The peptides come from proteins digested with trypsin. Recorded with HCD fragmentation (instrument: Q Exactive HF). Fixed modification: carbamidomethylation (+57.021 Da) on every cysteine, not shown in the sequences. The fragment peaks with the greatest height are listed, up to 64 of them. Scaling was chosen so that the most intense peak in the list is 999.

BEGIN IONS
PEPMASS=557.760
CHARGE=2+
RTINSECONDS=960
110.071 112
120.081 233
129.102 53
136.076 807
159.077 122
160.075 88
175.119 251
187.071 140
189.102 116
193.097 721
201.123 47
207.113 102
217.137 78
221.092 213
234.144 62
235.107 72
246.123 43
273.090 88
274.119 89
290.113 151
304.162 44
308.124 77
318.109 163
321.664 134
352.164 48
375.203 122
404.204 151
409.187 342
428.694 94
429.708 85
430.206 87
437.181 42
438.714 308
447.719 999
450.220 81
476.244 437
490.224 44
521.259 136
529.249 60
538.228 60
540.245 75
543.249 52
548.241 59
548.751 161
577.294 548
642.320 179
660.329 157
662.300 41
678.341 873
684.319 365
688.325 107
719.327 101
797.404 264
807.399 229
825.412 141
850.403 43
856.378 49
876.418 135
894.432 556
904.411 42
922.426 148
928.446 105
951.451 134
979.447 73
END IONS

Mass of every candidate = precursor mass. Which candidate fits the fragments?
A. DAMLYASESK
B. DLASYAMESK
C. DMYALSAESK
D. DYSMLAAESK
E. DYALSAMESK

Answer A: DAMLYASESK. Matched b and y ion counts: 8 for A, 1 for B, 2 for C, 2 for D and 1 for E.

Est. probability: 99%
Annotation: 234.14 (y2) | 450.22 (y4) | 521.26 (y5) | 684.32 (y6) | 797.40 (y7) | 928.45 (y8) | 187.07 (b2) | 318.11 (b3) | 129.10 (y1-18) | 159.08 (a2) | 290.11 (a3) | 548.75 (parent-18^2+) | 136.08 (immonium Y)